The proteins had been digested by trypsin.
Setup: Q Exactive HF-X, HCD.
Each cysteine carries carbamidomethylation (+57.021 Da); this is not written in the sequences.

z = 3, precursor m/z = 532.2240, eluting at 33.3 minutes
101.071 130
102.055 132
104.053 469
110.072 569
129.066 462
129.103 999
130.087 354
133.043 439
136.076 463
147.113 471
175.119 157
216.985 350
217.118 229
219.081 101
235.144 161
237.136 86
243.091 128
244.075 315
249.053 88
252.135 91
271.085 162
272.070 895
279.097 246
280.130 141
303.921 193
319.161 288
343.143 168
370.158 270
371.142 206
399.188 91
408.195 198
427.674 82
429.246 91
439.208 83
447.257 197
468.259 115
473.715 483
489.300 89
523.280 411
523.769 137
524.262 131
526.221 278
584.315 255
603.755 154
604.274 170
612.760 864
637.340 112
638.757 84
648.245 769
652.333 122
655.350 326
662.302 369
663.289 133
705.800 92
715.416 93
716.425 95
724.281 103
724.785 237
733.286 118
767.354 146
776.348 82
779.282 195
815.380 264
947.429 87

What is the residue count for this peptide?
13 residues.

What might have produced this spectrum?
[Gln->pyro-Glu]-QCVYDMCAHKGDK
Chance of being right: 90%

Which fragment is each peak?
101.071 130 immonium Q
102.055 132 ?
104.053 469 immonium M
110.072 569 immonium H
129.066 462 ?
129.103 999 y(1)-H2O
130.087 354 y(1)-NH3
133.043 439 immonium C(cam)
136.076 463 immonium Y
147.113 471 y(1)
175.119 157 ?
216.985 350 ?
217.118 229 ?
219.081 101 ?
235.144 161 ?
237.136 86 ?
243.091 128 ?
244.075 315 a(2)
249.053 88 ?
252.135 91 ?
271.085 162 ?
272.070 895 b(2)
279.097 246 YD internal
280.130 141 ?
303.921 193 ?
319.161 288 y(3)
343.143 168 a(3)
370.158 270 ?
371.142 206 b(3)
399.188 91 y(7)-H2O^2
408.195 198 y(7)^2
427.674 82 ?
429.246 91 y(4)-H2O
439.208 83 ?
447.257 197 y(4)
468.259 115 ?
473.715 483 y(8)^2
489.300 89 ?
523.280 411 ?
523.769 137 ?
524.262 131 ?
526.221 278 p-H2O^3
584.315 255 y(5)
603.755 154 y(10)-H2O^2
604.274 170 ?
612.760 864 y(10)^2
637.340 112 y(6)-H2O
638.757 84 b(10)^2
648.245 769 ?
652.333 122 ?
655.350 326 y(6)
662.302 369 y(11)^2
663.289 133 ?
705.800 92 ?
715.416 93 ?
716.425 95 ?
724.281 103 ?
724.785 237 b(12)^2
733.286 118 ?
767.354 146 ?
776.348 82 ?
779.282 195 ?
815.380 264 y(7)
947.429 87 ?

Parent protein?
Mucin-2 (Fcgbp, E9Q9C6), residues 2253 to 2265.